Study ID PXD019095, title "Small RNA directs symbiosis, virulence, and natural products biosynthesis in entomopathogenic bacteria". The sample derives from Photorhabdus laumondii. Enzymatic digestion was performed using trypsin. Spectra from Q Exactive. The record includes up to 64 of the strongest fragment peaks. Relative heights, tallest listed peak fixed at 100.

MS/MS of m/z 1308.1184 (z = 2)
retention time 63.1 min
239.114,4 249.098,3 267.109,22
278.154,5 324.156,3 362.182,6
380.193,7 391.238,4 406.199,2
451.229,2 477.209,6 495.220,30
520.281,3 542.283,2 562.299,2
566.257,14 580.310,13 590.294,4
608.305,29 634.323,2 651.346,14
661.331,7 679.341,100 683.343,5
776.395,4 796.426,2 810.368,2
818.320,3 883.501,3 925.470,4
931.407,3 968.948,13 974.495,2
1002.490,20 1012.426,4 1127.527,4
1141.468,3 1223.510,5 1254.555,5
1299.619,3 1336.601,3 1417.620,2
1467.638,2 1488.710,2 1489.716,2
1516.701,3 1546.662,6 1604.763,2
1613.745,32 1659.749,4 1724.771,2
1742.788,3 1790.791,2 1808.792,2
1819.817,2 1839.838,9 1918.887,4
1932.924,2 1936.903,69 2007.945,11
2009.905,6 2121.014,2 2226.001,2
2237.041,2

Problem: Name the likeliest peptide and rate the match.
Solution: HELDIAPPEPPYESDEIYELMK - firm, 99%

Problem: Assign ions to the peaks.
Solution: 239.114 (a2) | 249.098 (b2-18) | 267.109 (b2) | 278.154 (y2) | 324.156 (PPE internal) | 362.182 (b3-18) | 380.193 (b3) | 391.238 (y3) | 406.199 (EIY internal) | 477.209 (b4-18) | 495.220 (b4) | 520.281 (y4) | 580.310 (a5) | 590.294 (b5-18) | 608.305 (b5) | 651.346 (a6) | 661.331 (b6-18) | 679.341 (b6) | 683.343 (y5) | 776.395 (b7) | 796.426 (y6) | 925.470 (y7) | 968.948 (y16(2+)) | 974.495 (a9) | 1002.490 (b9) | 1127.527 (y9) | 1488.710 (b13) | 1489.716 (b13 M+1) | 1516.701 (y12) | 1613.745 (y13) | 1724.771 (y14-18) | 1742.788 (y14) | 1819.817 (b16) | 1839.838 (y15) | 1918.887 (y16-18) | 1936.903 (y16) | 2007.945 (y17) | 2121.014 (y18)